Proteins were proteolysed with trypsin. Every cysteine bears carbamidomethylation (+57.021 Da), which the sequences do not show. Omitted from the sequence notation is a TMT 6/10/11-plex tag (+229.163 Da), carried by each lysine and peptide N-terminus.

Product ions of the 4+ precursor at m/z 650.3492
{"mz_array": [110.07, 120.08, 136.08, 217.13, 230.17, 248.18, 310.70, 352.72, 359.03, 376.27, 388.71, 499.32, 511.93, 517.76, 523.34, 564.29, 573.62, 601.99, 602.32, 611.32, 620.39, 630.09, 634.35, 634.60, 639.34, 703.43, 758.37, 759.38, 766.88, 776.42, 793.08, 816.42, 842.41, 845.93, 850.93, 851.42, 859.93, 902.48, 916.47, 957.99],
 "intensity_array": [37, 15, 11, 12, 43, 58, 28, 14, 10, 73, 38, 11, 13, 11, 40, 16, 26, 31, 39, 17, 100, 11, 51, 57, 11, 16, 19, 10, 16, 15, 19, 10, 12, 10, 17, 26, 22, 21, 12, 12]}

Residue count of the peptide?
A total of 17 residues.

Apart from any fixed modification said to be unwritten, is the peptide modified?
Yes, report oxidation on M14.

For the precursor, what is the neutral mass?
First m/z − 1.00728, then × 4: 2597.368 Da.

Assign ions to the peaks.
376.27 y1 +K, 523.34 y2 +F, 620.39 y3 +P, 310.70 y3(2+), 776.42 b4, 388.71 b4(2+), 517.76 b6(2+) +EE, 766.88 b10(2+), 816.42 b11(2+) +V, 859.93 b12(2+) +S, 573.62 b12(3+), 916.47 b13(2+) +I, 611.32 b13(3+), 703.43 y4-CH4SO, 758.37 b10-NH3(2+), 850.93 b12-H2O(2+), 851.42 b12-NH3(2+), 634.35 precursor-CH4SO(4+), 120.08 imm. F, 230.17 whole tag, 634.60 precursor-CH4SO(4+) isotope

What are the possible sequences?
{"RFQDEEVQRDVSIM(ox)PFK": "high"}

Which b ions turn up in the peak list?
b4, b6, b10, b11, b12 and b13.

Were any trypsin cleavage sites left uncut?
The sequence shows 2: after R1 and R9.

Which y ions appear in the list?
y1, y2 and y3.

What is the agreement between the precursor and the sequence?
Calculated m/z 650.3492 implies an error of 0.0 ppm.